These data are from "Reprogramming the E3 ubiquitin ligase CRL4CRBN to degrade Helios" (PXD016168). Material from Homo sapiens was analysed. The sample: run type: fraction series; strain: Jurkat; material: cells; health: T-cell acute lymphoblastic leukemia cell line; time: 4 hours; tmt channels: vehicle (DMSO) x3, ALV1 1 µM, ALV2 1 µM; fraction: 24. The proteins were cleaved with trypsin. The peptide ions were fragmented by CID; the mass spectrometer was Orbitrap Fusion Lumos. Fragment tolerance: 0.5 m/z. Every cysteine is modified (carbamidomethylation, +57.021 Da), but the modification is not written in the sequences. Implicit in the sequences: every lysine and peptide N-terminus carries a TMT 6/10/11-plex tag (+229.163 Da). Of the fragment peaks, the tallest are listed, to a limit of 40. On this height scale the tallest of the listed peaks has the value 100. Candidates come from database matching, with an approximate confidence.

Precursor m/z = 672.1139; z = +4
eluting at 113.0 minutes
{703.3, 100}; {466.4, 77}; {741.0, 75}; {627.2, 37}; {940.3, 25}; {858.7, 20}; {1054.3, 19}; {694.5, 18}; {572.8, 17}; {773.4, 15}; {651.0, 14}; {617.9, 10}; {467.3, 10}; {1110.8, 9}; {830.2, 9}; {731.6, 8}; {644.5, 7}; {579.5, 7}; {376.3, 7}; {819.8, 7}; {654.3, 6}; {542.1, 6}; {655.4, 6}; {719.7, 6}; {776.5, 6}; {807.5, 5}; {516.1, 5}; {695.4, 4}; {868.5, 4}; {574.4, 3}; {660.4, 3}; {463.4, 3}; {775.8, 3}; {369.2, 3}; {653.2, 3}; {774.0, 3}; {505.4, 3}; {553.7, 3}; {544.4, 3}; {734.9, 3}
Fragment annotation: 369.2: y3, 466.4: y4, 572.8: b14+++, 579.5: y5, 627.2: b15+++, 694.5: y6, 703.3: b17+++, 741.0: b18+++, 773.4: b12++ or b19+++, 807.5: y7, 830.2: b13++, 858.7: b14++, 940.3: b15++, 1054.3: b17++, 1110.8: b18++
Suggested sequence: QHEAQHGVTSLQLGYIDLPPPR
How sure: 0.99
Precursor mass error: +1.0 ppm
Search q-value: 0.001
Protein's organism: Homo sapiens
Observed mass: 2684.426 Da
Order not fixed by the main ion series: Q1-L13, P20-R22